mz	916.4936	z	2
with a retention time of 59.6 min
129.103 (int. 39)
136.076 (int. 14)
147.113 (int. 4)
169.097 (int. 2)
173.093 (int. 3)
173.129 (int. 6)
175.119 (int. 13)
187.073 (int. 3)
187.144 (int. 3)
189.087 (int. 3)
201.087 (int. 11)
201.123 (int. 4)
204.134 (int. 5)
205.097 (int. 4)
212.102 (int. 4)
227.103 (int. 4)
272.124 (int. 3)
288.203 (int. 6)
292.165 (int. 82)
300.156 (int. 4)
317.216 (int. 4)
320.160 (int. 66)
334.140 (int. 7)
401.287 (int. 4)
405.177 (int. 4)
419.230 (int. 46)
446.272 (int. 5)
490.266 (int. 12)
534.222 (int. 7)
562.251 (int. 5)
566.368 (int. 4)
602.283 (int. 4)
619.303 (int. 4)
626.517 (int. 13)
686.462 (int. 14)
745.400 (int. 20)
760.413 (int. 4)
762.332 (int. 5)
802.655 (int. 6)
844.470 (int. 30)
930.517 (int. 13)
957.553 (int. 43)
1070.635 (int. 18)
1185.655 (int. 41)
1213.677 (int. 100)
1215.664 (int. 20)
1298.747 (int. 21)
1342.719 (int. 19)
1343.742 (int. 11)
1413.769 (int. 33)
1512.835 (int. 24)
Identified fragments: y1 175.119; y2 288.203; y3 401.287; y6 686.462; y8 930.517; y11 1213.677; y12 1342.719; y13 1413.769; y14 1512.835; b2 320.160; b3 419.230; b4 490.266; b5 619.303; a1 129.103; a2 292.165; int AE-CO 173.093; int AE 201.087; int EP 227.103; int VAE 300.156; imm. Y 136.076
Top candidate: (+57.02)-VYVAEPSVEDTIAILR, weak, 60%
Precursor neutral mass: 1830.973 Da

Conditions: The peptides result from digestion with trypsin. Spectra from Q Exactive HF, fragmentation method HCD.